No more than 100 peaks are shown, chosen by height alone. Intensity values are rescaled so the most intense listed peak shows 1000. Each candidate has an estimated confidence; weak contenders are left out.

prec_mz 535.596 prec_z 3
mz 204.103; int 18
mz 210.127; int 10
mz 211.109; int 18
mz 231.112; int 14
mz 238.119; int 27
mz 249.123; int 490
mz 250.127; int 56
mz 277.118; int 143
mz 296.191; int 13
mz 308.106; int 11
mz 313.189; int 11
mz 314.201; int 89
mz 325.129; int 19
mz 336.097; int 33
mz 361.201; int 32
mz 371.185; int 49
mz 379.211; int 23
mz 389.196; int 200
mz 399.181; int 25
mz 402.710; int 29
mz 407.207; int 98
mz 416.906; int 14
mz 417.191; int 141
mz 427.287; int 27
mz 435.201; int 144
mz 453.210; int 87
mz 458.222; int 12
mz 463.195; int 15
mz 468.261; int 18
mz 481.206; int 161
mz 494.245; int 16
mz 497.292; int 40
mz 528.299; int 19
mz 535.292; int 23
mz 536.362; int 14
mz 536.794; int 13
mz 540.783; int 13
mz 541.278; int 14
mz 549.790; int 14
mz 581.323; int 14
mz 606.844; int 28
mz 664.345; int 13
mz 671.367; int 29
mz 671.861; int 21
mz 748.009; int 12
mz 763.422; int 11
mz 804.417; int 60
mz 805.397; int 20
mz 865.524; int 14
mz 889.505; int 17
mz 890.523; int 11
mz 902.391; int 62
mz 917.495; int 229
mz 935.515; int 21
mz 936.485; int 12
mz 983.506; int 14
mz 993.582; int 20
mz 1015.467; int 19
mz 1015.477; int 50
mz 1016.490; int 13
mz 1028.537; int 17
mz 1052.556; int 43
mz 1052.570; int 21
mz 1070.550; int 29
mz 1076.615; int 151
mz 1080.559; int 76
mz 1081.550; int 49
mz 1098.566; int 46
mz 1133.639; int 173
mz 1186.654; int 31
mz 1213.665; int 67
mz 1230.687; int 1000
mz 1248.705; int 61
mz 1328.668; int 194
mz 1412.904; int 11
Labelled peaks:
| m/z | ion |
|---|---|
| 249.123 | a2 |
| 250.127 | a2 M+1 |
| 277.118 | b2 |
| 296.191 | y2-18 |
| 314.201 | y2 |
| 336.097 | internal PGT[Phospho] |
| 402.710 | b7-98(2+) |
| 427.287 | y3 |
| 497.292 | y7(2+) |
| 804.417 | b7-98 |
| 865.524 | y6 |
| 902.391 | b7 |
| 993.582 | y7 |
| 1076.615 | y8-98 |
| 1133.639 | y9-98 |
| 1230.687 | y10-98 |
| 1328.668 | y10 |
Leading candidate: FEPGT[Phospho]QR[Label:13C(6)]FELYK[Label:2H(4)]
Chance of being right: 0.99
Other possibilities: -
Mods: phosphorylation on T5, a heavy SILAC label on R7 and a SILAC label on K12 | Chemical formula: C65[13C]6H100[2H]4N17O23P | Explained intensity: 53% | Backbone bonds with an ion: 6 of 11 | Source protein: MOB kinase activator 3C (MOB3C, Q70IA8) | Position in protein: 21-32 | Organism: Homo sapiens | Precursor neutral mass: 1603.766 Da | Residues whose order the peaks leave open: F1-E2, P3-T5, F8-E9, Y11-K12

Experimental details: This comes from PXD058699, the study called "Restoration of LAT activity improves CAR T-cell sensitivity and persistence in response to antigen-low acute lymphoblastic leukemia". The sample was sourced from Homo sapiens. Enzyme used for proteolysis: trypsin. MS instrument: Q Exactive HF-X. Note that fragments of known charge are reported as if singly charged.